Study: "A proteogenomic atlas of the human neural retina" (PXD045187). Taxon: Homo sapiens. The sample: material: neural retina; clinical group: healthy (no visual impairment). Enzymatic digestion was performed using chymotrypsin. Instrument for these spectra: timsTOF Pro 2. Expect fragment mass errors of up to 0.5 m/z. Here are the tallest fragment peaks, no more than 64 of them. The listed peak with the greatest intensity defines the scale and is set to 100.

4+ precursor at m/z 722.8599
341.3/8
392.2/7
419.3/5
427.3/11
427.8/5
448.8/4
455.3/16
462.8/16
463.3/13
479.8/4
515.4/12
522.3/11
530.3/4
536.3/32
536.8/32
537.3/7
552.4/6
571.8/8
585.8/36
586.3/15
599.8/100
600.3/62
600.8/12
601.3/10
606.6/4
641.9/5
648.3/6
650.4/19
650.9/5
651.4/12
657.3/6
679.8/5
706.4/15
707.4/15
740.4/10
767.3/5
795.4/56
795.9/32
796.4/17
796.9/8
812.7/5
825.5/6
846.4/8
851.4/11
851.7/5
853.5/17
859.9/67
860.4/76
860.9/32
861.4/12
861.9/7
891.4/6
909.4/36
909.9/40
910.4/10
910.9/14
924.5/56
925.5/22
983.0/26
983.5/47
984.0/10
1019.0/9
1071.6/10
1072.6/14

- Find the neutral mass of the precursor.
  Subtract 1.00728 from the m/z and multiply the result by 4: 2887.410 Da.

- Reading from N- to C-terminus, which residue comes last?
  L/I = leucine or isoleucine.

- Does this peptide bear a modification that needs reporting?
  None.

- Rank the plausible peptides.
  IARNPPGFAFVEFEDPRDAEDAVRGL [0.99]

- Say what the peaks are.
  341.3  b3
455.3  b4
462.8  b9^2
515.4  y5
536.3  b10^2
552.4  b5
585.8  b11^2
599.8  y11^2
650.4  b12^2
657.3  y12^2
706.4  b7
795.4  y14^2
825.5  a8
853.5  b8
859.9  y15^2
909.4  y16^2
924.5  b9
925.5  b9 iso1
983.5  y17^2
1019.0  y18^2
1071.6  b10

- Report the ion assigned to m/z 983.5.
  Identity of m/z 983.5: y17^2 - the last 17 residues (FVEFEDPRDAEDAVRGL), charge 2+.

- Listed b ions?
  b3, b4, b5, b7, b8, b9, b10, b11 and b12.

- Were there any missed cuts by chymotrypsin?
  3, namely after F8, F10 and F13.

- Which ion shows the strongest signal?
  The m/z 599.8 peak is y11^2, meaning the last 11 residues (PRDAEDAVRGL), charge 2+.